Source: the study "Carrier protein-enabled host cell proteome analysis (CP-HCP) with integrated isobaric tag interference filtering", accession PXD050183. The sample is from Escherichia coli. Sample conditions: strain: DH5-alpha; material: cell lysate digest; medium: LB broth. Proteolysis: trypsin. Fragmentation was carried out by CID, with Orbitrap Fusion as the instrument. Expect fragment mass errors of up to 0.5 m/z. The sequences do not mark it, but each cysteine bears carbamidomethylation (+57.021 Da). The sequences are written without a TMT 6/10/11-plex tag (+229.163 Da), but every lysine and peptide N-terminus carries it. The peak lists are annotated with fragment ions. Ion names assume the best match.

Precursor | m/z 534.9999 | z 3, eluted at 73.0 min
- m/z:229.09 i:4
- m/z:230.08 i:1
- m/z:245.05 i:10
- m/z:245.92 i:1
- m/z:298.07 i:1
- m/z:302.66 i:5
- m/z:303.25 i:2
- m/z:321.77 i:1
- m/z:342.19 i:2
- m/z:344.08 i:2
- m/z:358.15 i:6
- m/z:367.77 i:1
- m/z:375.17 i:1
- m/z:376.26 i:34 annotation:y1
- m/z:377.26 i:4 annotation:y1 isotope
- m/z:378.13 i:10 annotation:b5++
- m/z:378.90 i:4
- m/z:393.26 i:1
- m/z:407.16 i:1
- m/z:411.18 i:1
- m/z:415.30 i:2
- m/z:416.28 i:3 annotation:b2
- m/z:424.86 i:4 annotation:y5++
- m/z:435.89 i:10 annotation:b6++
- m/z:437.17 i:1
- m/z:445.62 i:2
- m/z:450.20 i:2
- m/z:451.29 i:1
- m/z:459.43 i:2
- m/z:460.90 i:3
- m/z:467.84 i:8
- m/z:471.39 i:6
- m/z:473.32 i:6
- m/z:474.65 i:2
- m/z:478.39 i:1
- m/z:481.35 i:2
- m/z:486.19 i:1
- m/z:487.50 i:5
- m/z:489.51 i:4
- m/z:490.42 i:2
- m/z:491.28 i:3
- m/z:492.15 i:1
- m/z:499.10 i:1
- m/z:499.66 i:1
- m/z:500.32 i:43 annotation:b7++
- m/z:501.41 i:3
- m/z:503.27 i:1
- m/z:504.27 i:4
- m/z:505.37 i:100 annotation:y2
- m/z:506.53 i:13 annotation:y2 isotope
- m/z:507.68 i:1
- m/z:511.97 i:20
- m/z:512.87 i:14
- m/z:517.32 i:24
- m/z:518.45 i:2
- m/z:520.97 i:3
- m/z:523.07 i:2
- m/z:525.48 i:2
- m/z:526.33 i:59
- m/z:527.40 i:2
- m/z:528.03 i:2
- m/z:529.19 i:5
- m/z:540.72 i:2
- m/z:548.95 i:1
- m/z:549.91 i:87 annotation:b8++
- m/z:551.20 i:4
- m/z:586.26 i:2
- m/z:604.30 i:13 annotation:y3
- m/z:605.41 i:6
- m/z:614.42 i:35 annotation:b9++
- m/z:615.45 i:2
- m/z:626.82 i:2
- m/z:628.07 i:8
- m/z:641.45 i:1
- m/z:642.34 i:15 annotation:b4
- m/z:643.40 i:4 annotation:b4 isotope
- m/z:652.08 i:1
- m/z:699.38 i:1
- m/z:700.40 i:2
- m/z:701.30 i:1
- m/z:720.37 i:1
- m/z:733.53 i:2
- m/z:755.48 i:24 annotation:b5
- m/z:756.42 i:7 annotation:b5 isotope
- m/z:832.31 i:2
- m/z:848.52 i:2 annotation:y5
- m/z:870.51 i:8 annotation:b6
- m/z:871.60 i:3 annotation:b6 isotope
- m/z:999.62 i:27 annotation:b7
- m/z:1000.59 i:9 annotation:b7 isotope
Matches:
1. SVILLDEVEK (confidence 99%)
Chemical formula: C67[13C]8H129N13[15N]2O22
Calculated monoisotopic mass: 1601.9646 Da
Error: +8.3 ppm
Share of listed intensity explained: 61%
From protein: Chaperone protein ClpB (clpB, P63285)
Taxon: Escherichia coli
Measured neutral mass: 1601.978 Da
Order not fixed by the main ion series: S1-V2